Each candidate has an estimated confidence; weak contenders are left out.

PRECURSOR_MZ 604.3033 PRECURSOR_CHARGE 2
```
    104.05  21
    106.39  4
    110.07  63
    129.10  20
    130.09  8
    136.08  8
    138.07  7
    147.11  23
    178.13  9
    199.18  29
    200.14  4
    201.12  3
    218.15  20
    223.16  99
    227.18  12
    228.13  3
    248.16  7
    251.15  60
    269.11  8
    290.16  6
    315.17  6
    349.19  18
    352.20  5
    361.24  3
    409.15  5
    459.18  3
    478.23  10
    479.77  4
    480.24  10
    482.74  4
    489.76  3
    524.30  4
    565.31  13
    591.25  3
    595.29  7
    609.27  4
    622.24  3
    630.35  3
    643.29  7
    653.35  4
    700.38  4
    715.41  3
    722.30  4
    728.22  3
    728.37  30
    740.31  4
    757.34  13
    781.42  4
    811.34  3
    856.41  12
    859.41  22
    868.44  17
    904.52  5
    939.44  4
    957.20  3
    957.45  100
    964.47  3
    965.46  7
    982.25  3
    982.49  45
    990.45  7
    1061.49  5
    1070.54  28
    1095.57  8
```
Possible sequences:
1) HITVNYMMAK - 0.99
Modifications: none | Theoretical neutral mass: 1206.5889 Da | Error: +2.6 ppm | Explained intensity: 73% | Bond coverage: 9 of 9 | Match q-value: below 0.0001 | Source protein: Tyrosine--tRNA ligase (tyrS, F0RE61) | Residues: 143-152 | Species: Cellulophaga lytica | Residues whose order the peaks leave open: none
Ion assignments:
mz,ion
104.05,immonium M
110.07,immonium H
129.10,y1-18
130.09,y1-17
136.08,immonium Y
147.11,y1
200.14,y2-18
201.12,y2-17
218.15,y2
223.16,a2
251.15,b2
315.17,TVN internal
349.19,y3
352.20,b3
409.15,NYM internal
478.23,TVNY internal
480.24,y4
565.31,b5
595.29,precursor-18^2
643.29,y5
700.38,a6
728.37,b6
740.31,y6-17
757.34,y6
856.41,y7
859.41,b7
939.44,y8-18
957.45,y8
990.45,b8
1061.49,b9
1070.54,y9

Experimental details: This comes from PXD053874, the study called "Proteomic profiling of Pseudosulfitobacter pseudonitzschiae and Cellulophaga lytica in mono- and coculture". Species in the dataset: Cellulophaga lytica and Pseudosulfitobacter pseudonitzschiae. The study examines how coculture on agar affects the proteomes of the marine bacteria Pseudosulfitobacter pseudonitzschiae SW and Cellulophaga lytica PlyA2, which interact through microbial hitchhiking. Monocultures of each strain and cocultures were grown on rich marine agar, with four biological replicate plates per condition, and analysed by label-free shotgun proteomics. Conditions of this sample: material: cells from agar colonies; medium: RMAR agar (1.2% agar). The digesting enzyme was trypsin. Fragmentation: HCD; instrument: Orbitrap Exploris 480.